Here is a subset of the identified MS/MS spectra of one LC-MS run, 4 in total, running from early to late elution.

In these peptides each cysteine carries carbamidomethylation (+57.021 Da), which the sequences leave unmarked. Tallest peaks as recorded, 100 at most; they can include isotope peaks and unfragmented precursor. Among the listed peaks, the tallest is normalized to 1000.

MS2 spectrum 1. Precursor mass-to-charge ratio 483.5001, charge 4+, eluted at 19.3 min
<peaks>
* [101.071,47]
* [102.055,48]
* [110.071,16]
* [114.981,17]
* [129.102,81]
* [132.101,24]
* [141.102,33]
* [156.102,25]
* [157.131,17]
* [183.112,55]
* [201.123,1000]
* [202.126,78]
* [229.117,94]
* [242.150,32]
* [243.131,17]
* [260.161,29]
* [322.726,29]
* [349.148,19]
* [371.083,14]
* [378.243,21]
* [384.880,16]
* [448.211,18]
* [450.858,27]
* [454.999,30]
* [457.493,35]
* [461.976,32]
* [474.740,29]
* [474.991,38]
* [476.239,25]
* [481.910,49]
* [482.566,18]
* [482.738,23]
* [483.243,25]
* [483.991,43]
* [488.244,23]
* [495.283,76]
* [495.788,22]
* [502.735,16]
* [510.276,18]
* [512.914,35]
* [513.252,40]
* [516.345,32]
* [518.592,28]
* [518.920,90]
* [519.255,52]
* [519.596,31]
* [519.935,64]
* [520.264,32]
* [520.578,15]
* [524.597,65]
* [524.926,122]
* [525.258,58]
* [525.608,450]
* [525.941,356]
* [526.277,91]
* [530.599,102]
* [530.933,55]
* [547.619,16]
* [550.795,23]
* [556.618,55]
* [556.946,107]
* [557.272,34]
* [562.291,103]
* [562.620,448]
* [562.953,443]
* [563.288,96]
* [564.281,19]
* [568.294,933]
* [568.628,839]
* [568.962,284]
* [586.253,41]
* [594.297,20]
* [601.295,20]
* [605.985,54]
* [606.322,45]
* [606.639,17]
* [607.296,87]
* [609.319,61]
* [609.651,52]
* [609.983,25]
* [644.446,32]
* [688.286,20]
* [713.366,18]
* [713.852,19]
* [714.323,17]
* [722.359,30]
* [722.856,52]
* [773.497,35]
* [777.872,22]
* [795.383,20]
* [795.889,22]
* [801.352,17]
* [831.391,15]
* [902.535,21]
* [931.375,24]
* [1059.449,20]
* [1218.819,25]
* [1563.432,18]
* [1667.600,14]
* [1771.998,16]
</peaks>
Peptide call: DLQGRDEQSEEKKKQL, 99%
Mods: none | Molecular formula: C79H135N25O31 | Theoretical neutral mass: 1929.9756 Da | Precursor mass error: -2.2 ppm
Fragment assignments: 132.10 = y1+ +L | 260.16 = y2+ +Q | 516.35 = y4+ +KK | 644.45 = y5+ +K | 322.73 = y5++ | 773.50 = y6+ +E | 902.54 = y7+ +E | 495.28 = y8++ +S | 525.61 = y13+++ | 568.29 = y14+++ +Q | 605.99 = y15+++ +L | 229.12 = b2+ +DL | 242.15 = y2-H2O+ | 243.13 = y2-NH3+ | 378.24 = y6-H2O++ | 550.80 = y9-NH3++ | 201.12 = a2+ | 101.07 = imm(Q) | 102.06 = imm(E) | 202.13 = a2+ M+1 | 495.79 = y8++ M+1 | 525.94 = y13+++ M+1 | 526.28 = y13+++ M+2 | 568.63 = y14+++ M+1 | 568.96 = y14+++ M+2 | 606.32 = y15+++ M+1

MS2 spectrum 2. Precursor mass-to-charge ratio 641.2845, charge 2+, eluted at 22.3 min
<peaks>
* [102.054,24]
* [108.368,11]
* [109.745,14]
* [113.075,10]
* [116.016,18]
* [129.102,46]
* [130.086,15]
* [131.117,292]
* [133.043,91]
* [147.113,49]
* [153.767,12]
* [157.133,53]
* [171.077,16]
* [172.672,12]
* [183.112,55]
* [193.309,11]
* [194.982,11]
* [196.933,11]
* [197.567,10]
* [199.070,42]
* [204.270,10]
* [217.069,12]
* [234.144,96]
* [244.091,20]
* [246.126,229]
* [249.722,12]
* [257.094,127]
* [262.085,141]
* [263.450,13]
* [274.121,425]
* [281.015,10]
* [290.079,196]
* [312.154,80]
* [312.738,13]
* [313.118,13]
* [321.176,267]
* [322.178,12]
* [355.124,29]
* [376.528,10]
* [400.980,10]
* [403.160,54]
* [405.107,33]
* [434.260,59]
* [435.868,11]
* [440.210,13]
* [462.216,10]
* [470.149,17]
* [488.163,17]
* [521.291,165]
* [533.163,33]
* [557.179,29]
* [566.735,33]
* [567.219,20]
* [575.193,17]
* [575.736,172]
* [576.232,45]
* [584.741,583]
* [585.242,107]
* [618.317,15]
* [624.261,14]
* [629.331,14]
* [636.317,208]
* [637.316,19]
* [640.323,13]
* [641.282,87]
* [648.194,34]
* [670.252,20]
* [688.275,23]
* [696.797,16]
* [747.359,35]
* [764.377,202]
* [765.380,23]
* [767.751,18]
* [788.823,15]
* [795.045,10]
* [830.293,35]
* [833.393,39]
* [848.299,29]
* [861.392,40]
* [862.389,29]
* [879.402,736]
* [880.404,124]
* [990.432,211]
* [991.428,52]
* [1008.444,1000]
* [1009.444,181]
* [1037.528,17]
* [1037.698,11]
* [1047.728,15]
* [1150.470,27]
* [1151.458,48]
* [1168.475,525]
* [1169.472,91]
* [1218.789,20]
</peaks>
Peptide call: ICEN(deam)QDSISSK, 98%
Mods: deamidation on N4 | Molecular formula: C50H84N14O23S | Theoretical neutral mass: 1280.5554 Da | Precursor mass error: -0.8 ppm
Fragment assignments: 147.11 = y1+ +K | 234.14 = y2+ +S | 321.18 = y3+ +S | 434.26 = y4+ +I | 521.29 = y5+ +S | 636.32 = y6+ +D | 764.38 = y7+ +Q | 879.40 = y8+ +N(deam) | 1008.44 = y9+ +E | 1168.48 = y10+ +C | 584.74 = y10++ | 274.12 = b2+ +IC | 403.16 = b3+ +E | 848.30 = b7+ | 129.10 = y1-H2O+ | 130.09 = y1-NH3+ | 861.39 = y8-H2O+ | 990.43 = y9-H2O+ | 1150.47 = y10-H2O+ | 1151.46 = y10-NH3+ | 575.74 = y10-H2O++ | 830.29 = b7-H2O+ | 246.13 = a2+ | 641.28 = precursor++ | 244.09 = int. N(deam)Q | 262.09 = int. CE-CO | 290.08 = int. CE | 405.11 = int. CEN(deam) | 488.16 = int. EN(deam)QD | 533.16 = int. CEN(deam)Q | 102.05 = imm(E) | 133.04 = imm(C(cam)) | 322.18 = y3+ M+1 | 585.24 = y10++ M+1 | 637.32 = y6+ M+1 | 765.38 = y7+ M+1 | 862.39 = y8-H2O+ M+1 | 880.40 = y8+ M+1 | 991.43 = y9-H2O+ M+1 | 1009.44 = y9+ M+1 | 1169.47 = y10+ M+1

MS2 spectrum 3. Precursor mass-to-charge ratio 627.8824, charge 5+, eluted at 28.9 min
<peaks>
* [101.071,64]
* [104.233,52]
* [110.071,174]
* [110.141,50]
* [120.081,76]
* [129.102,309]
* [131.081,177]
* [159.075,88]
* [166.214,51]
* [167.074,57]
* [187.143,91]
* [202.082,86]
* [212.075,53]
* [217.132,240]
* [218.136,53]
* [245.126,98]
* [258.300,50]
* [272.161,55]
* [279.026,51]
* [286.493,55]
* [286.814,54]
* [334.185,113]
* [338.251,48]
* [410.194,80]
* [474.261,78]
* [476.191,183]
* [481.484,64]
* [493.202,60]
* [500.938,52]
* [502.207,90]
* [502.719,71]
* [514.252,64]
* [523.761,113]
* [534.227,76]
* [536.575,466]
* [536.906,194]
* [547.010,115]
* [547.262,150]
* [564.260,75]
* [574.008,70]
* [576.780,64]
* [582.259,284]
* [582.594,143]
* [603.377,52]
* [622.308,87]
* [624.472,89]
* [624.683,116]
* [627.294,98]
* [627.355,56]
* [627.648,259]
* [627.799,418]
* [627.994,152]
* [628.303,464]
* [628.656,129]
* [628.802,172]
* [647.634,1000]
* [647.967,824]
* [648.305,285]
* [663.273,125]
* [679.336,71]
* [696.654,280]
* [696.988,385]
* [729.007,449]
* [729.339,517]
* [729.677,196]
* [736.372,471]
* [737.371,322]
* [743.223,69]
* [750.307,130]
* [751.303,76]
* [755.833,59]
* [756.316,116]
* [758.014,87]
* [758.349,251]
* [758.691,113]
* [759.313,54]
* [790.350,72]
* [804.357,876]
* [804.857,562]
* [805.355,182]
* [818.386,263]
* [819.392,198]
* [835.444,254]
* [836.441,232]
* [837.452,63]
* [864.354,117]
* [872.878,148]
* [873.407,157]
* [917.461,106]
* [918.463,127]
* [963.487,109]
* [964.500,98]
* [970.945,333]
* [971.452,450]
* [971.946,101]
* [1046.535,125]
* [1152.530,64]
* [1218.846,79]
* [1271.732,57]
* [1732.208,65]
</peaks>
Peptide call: SAKSCESNSPFPVHPGTAECCTKEGLER, 90%
Mods: only the fixed ones | Molecular formula: C128H203N39O47S3 | Theoretical neutral mass: 3134.3856 Da | Precursor mass error: -3.2 ppm
Fragment assignments: 474.26 = y4+ | 1152.53 = y9+ | 755.83 = y13++ | 804.36 = y14++ +P | 536.58 = y14+++ | 872.88 = y15++ +H | 582.26 = y15+++ | 970.95 = y17++ +PV | 647.63 = y17+++ | 696.65 = y18+++ +F | 729.01 = y19+++ +P | 758.01 = y20+++ +S | 159.08 = b2+ +SA | 534.23 = b5+ +KSC | 663.27 = b6+ +E | 750.31 = b7+ +S | 864.35 = b8+ +N | 476.19 = b9++ +S | 756.32 = b14-NH3++ | 131.08 = a2+ | 624.47 = precursor-NH3^5 | 202.08 = int. SN | 217.13 = int. PF-CO | 245.13 = int. PF | 334.19 = int. PVH | 110.07 = imm(H) | 120.08 = imm(F) | 218.14 = int. PF-CO M+1 | 536.91 = y14+++ M+1 | 582.59 = y15+++ M+1 | 647.97 = y17+++ M+1 | 648.31 = y17+++ M+2 | 696.99 = y18+++ M+1 | 729.34 = y19+++ M+1 | 729.68 = y19+++ M+2 | 804.86 = y14++ M+1 | 805.36 = y14++ M+2 | 971.45 = y17++ M+1 | 971.95 = y17++ M+2

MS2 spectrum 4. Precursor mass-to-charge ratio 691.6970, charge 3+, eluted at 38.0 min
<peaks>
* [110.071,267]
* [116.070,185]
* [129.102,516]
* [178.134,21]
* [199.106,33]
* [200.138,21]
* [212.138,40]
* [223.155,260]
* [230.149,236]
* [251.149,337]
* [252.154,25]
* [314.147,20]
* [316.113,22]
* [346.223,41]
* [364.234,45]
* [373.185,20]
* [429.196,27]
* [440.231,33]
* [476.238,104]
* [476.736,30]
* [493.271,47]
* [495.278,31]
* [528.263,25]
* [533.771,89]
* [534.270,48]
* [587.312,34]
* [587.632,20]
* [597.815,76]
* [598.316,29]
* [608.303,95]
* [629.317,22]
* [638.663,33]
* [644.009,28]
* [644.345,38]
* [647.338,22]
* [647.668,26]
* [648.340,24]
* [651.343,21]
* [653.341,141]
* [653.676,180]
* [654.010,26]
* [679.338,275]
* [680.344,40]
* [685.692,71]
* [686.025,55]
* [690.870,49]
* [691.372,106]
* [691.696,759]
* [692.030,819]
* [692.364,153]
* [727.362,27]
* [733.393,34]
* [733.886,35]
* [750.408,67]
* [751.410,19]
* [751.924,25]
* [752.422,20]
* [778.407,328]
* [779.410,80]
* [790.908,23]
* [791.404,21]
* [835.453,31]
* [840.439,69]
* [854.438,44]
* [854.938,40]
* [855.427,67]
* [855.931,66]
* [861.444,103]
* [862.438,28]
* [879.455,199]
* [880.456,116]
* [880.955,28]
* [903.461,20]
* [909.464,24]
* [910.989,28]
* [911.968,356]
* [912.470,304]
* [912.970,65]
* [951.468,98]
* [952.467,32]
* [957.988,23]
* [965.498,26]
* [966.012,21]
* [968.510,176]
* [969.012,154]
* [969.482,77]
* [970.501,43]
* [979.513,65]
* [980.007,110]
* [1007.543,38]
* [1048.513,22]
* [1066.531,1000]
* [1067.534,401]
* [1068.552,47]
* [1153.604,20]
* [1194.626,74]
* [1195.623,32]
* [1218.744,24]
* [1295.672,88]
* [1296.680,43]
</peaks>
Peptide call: HLLEDAVTKPELRPCPTP, 99%
Mods: only the fixed ones | Molecular formula: C91H149N25O28S | Theoretical neutral mass: 2072.0725 Da | Precursor mass error: -1.6 ppm
Fragment assignments: 116.07 = y1+ +P | 840.44 = y7+ | 969.48 = y8+ +E | 1066.53 = y9+ +P | 533.77 = y9++ | 1194.63 = y10+ +K | 597.82 = y10++ | 1295.67 = y11+ +T | 648.34 = y11++ | 733.39 = y13++ +AV | 790.91 = y14++ +D | 855.43 = y15++ +E | 911.97 = y16++ +L | 968.51 = y17++ +L | 251.15 = b2+ +HL | 364.23 = b3+ +L | 493.27 = b4+ +E | 608.30 = b5+ +D | 679.34 = b6+ +A | 778.41 = b7+ +V | 879.46 = b8+ +T | 440.23 = b8++ | 1007.54 = b9+ +K | 751.92 = b13++ | 979.51 = b17++ | 199.11 = y2-H2O+ | 951.47 = y8-H2O+ | 476.24 = y8-H2O++ | 1048.51 = y9-H2O+ | 903.46 = y16-NH3++ | 346.22 = b3-H2O+ | 861.44 = b8-H2O+ | 495.28 = b9-H2O++ | 970.50 = b17-H2O++ | 223.16 = a2+ | 651.34 = a6+ | 750.41 = a7+ | 685.69 = precursor-H2O+++ | 691.70 = precursor+++ | 212.14 = int. TK-H2O | 230.15 = int. TK | 316.11 = int. EDA | 429.20 = int. LEDA | 110.07 = imm(H) | 252.15 = b2+ M+1 | 476.74 = y8-H2O++ M+1 | 534.27 = y9++ M+1 | 598.32 = y10++ M+1 | 680.34 = b6+ M+1 | 686.03 = precursor-H2O+++ M+1 | 692.03 = precursor+++ M+1 | 692.36 = precursor+++ M+2 | 751.41 = a7+ M+1 | 752.42 = b13++ M+1 | 779.41 = b7+ M+1 | 791.40 = y14++ M+1 | 855.93 = y15++ M+1 | 880.46 = b8+ M+1 | 912.47 = y16++ M+1 | 912.97 = y16++ M+2 | 952.47 = y8-H2O+ M+1 | 969.01 = y17++ M+1 | 980.01 = b17++ M+1 | 1067.53 = y9+ M+1 | 1195.62 = y10+ M+1 | 1296.68 = y11+ M+1

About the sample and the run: Derived from Homo sapiens. Fragmented by HCD.